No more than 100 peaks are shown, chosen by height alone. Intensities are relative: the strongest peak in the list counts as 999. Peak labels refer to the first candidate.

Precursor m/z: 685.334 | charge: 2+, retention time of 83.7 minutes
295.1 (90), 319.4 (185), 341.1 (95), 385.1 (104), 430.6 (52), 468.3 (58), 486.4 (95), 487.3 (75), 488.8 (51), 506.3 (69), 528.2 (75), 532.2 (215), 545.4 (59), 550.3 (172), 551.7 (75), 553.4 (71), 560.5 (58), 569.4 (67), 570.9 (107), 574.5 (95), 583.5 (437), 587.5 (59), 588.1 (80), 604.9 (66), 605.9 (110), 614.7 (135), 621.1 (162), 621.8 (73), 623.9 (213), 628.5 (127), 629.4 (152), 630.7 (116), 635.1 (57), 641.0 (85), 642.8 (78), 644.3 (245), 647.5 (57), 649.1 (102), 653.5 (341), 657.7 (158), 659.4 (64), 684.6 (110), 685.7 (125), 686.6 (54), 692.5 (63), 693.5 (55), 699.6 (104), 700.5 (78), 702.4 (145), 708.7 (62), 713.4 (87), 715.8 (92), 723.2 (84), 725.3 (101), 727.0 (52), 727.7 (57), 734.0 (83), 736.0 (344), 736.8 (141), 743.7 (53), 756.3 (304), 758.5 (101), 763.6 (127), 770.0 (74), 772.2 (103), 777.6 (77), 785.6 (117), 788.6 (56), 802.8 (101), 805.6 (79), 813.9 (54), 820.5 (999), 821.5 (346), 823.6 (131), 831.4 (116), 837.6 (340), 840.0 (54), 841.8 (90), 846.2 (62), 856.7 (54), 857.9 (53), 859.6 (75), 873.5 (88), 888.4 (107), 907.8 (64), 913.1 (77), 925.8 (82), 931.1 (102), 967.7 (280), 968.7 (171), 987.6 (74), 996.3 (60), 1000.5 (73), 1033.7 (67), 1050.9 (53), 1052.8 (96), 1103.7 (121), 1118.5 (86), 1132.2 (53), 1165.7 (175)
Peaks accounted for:
319.4 y3 +SGR
545.4 y5 +LL
692.5 y6 +M[Oxidation]
763.6 y7 +A
820.5 y8 +G
967.7 y9 +F
1165.7 y11 +PT
583.5 y11(2+)
550.3 b5
385.1 b4-H2O
532.2 b5-H2O
1033.7 b10-H2O
821.5 y8 iso1
968.7 y9 iso1
Candidate: M[Oxidation]GPTFGAM[Oxidation]LLSGR, secure, 99%
Modifications: oxidation on M1 and oxidation on M8
Theoretical neutral mass: 1368.6530 Da
Share of listed intensity explained: 28%
Bond coverage: 7 of 12
Source protein: Thiamine thiazole synthase (thi4, D4GSS5)
Neutral mass: 1368.653 Da
Stretches of unproven order: M1-G2, P3-T4, S11-R13

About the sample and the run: Sample organism: Haloferax volcanii. Experimental condition: material: cytoplasmic extract, nickel affinity eluate; extract: His6-tag co-affinity isolation, tryptic digest. Proteins were cut into peptides with trypsin. MS instrument: LTQ Orbitrap Velos | fragmentation: CID. Fragment masses are of low resolution, good to about 0.5 m/z.